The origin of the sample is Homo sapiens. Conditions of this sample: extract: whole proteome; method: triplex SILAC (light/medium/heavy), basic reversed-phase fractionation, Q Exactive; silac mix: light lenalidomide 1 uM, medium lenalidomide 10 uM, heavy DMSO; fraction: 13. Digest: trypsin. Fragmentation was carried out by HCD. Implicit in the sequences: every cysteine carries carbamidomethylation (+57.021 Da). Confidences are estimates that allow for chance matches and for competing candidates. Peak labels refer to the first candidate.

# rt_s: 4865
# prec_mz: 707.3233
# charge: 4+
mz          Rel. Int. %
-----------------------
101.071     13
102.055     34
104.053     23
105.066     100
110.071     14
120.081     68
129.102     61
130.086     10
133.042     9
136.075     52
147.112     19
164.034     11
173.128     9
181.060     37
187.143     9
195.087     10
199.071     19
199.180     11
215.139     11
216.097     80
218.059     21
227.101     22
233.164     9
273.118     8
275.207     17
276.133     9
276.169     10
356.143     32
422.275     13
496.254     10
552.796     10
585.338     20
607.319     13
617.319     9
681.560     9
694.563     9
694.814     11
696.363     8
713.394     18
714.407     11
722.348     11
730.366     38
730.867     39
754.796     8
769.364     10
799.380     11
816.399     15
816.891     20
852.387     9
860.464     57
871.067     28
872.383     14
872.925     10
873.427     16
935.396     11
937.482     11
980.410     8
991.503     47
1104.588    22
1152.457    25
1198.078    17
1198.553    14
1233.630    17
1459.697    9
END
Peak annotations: 147.112 y1 +K; 275.207 y2 +K; 422.275 y3 +F; 585.338 y4 +Y; 713.394 y5 +Q; 860.464 y6 +F; 991.503 y7 +M; 496.254 y7(2+); 1104.588 y8 +L; 552.796 y8(2+); 1233.630 y9 +E; 617.319 y9(2+); 730.366 y11(2+) +PE; 872.925 y14(2+) +LGD; 871.067 y21(3+); 216.097 b2 +SQ; 273.118 b3 +G; 129.102 y1-H2O; 130.086 y1-NH3; 696.363 y5-NH3; 199.071 b2-NH3; 218.059 int GC; 227.101 int PE; 276.133 int FQ; 276.169 int FK; 356.143 int PEE; 101.071 Imm-Q; 102.055 Imm-E; 104.053 Imm-M; 120.081 Imm-F; 133.042 Imm-C(cam); 136.075 Imm-Y; 730.867 y11(2+)+i; 873.427 y14(2+)+i
Best match: SQGCNDEYKLGDPEELMFQYFKK
P(correct): 99%
Other possibilities: nothing close
PTMs: only the fixed ones | Molecular formula: C125H184N30O41S2 | Precursor mass error: -1.3 ppm | Matched intensity: 65% | Protein's organism: Homo sapiens | Precursor neutral mass: 2825.264 Da